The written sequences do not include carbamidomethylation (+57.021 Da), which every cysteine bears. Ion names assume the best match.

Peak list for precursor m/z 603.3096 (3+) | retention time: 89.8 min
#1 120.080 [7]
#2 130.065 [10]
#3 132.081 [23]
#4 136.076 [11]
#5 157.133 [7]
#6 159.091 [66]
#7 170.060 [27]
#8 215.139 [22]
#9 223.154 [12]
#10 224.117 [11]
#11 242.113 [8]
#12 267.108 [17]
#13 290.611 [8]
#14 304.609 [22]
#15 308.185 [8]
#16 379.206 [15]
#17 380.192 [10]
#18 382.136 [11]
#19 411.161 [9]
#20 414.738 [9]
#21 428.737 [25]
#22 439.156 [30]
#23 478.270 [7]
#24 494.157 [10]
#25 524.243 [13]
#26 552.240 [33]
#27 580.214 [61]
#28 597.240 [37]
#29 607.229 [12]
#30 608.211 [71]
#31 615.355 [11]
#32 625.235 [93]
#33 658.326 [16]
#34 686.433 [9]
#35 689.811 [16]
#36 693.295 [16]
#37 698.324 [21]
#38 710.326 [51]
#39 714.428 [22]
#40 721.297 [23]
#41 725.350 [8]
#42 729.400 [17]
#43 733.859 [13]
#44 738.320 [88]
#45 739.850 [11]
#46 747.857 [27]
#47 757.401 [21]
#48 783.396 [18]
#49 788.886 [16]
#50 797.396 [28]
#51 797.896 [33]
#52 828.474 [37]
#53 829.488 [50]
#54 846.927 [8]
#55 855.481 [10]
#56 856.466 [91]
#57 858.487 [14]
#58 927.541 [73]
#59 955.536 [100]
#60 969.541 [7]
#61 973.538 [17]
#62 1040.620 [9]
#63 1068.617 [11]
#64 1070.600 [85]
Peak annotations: 215.139 -> y2 +VP, 829.488 -> y7, 973.538 -> y9 +GS, 1070.600 -> y10 +P, 625.235 -> b5, 738.320 -> b6 +I, 698.324 -> b12²⁺, 747.857 -> b13²⁺ +V, 797.396 -> b14²⁺ +V, 846.927 -> b15²⁺ +V, 955.536 -> y9-H2O, 478.270 -> y9-H2O²⁺, 607.229 -> b5-H2O, 689.811 -> b12-NH3²⁺, 788.886 -> b14-NH3²⁺, 597.240 -> a5, 710.326 -> a6, 242.113 -> internal PGS, 380.192 -> internal EHI, 382.136 -> internal DEH, 439.156 -> internal GDEH, 658.326 -> internal PGSPYR, 714.428 -> internal PYRVVV, 136.076 -> immonium Y, 159.091 -> immonium W, 797.896 -> b14²⁺ 13C
Candidates, best first:
1. WGDEHIPGSPYRVVVP: near certain
PTMs: none | Formula: C84H122N22O23 | Explained intensity: 53% | Cleavages seen: 8 of 15 | From protein: Filamin-A (FLNA, P21333) | Location: 2632-2647 | Species: Homo sapiens | Precursor neutral mass: 1806.907 Da | Residues whose order the peaks leave open: W1-H5, G8-S9, P10-R12

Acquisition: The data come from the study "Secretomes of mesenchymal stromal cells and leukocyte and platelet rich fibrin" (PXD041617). The sample analysed here came from Homo sapiens. Recorded for this sample: material: L-PRF conditioned medium; extract: conditioned medium, 3 kDa ultrafiltration. The proteins underwent trypsin digestion. Instrument used: LTQ Orbitrap Elite. Fragmentation used: HCD.